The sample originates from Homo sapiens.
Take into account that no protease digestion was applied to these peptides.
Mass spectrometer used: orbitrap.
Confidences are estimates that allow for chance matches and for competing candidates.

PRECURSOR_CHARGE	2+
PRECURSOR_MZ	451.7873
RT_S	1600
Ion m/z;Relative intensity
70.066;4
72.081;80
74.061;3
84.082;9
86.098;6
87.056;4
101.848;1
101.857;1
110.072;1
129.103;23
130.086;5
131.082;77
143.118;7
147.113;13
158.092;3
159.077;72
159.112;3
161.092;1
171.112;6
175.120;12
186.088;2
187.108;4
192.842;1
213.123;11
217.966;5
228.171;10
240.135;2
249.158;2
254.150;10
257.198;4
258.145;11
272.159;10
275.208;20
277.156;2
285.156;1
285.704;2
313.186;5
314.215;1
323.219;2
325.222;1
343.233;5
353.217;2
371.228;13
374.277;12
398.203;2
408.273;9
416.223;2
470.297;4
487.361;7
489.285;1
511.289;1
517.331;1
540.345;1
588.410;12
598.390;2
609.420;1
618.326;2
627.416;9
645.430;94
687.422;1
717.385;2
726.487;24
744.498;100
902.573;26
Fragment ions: 147.113: y1 +K; 275.208: y2 +K; 374.277: y3 +V; 487.361: y4 +I; 588.410: y5 +T; 645.430: y6 +G; 323.219: y6 2+; 744.498: y7 +V; 408.273: y8 2+ +A; 159.077: b2 +SA; 258.145: b3 +V; 129.103: y1-H2O; 130.086: y1-NH3; 257.198: y2-H2O; 285.704: y5-H2O 2+; 627.416: y6-H2O; 314.215: y6-H2O 2+; 726.487: y7-H2O; 240.135: b3-H2O; 398.203: b5-H2O; 511.289: b6-H2O; 131.082: a2; 902.573: prec; 143.118: internal AV-CO; 171.112: internal AV; 228.171: internal VK; 254.150: internal GTI-H2O; 272.159: internal GTI; 371.228: internal VGTI; 72.081: V immonium; 74.061: T immonium; 84.082: K-NH3 immonium; 86.098: L/I immonium
Candidates:
1) SAVGTIVKK [99%]
Modified residues: none | Mass error: +0.4 ppm | Backbone bonds with an ion: 8 of 8 | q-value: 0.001 | Precursor neutral mass: 901.560 Da